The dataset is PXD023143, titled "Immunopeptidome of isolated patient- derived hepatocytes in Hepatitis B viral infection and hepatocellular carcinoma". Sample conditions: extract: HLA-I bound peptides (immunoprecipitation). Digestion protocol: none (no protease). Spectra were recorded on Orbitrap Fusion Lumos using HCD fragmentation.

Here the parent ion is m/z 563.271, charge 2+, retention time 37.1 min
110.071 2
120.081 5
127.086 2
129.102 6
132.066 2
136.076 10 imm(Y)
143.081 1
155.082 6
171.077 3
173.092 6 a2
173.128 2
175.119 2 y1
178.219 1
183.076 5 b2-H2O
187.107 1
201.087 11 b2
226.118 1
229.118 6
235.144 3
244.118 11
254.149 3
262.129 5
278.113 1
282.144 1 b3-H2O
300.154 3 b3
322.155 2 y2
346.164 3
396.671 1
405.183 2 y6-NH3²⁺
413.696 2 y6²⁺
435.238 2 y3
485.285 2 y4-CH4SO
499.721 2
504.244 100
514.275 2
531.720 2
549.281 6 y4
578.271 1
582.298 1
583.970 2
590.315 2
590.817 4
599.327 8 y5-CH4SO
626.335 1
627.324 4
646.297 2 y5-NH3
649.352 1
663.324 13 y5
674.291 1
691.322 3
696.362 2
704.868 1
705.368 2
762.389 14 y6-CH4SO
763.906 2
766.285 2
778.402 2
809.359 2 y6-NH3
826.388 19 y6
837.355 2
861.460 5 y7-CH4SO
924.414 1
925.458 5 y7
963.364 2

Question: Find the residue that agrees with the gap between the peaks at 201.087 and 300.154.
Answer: Gap: 99.067 | Match: valine (V) | Residue mass: 99.068

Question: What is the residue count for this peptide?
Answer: A total of 9 residues.

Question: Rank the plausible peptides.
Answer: EAVYNNIM(ox)R - very high, 99%